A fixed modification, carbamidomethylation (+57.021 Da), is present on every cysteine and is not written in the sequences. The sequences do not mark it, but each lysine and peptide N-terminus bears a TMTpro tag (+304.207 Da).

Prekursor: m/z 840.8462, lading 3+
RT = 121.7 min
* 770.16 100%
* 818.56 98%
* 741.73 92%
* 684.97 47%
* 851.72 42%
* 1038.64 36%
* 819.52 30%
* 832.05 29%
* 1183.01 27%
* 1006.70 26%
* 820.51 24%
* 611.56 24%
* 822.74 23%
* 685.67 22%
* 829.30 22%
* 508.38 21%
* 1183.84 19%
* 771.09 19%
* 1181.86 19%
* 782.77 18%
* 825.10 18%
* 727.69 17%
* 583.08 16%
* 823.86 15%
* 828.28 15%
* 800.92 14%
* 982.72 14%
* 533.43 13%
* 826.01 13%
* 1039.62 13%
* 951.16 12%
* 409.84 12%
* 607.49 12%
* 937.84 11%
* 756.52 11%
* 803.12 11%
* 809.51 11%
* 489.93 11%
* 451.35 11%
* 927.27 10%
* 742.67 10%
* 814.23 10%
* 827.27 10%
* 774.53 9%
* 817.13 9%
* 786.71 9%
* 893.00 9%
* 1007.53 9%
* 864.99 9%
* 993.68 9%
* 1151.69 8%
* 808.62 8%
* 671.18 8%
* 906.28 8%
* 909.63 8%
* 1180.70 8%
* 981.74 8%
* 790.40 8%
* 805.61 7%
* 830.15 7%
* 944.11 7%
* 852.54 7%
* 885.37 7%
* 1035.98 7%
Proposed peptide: KQISVGFIGYPNVGK selected as M+1
Reliability: 0.90
Modifications: only the fixed ones
Intensity explained: 52%
Species: Homo sapiens
Measured neutral mass: 2519.517 Da (M+1 peak)
Annotated peaks:
770.16: b9++
818.56: y5+
741.73: b8++
684.97: b7++
851.72: b10++
1038.64: y7+
819.52: y5+ 13C
1006.70: b13++
611.56: b6++
508.38: y2+
583.08: b5++
828.28: y13++
533.43: b4++
1039.62: y7+ 13C
607.49: y3+
489.93: b3++
451.35: y1+
1151.69: y8+
981.74: y6+

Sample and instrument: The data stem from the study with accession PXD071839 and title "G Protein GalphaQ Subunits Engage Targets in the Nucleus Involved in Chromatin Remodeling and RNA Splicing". Organism of origin: Homo sapiens. Sample conditions: strain: HEK293A; material: cells; extract: streptavidin pulldown of biotinylated proteins; multiplexed conditions: Galphaq(Q209L)-TurboID, Galphaq(wild type)-TurboID, TurboID-CaaX control. Cleavage enzyme: trypsin. Instrument and fragmentation method: Orbitrap Fusion, CID. Expect fragment mass errors of up to 0.5 m/z.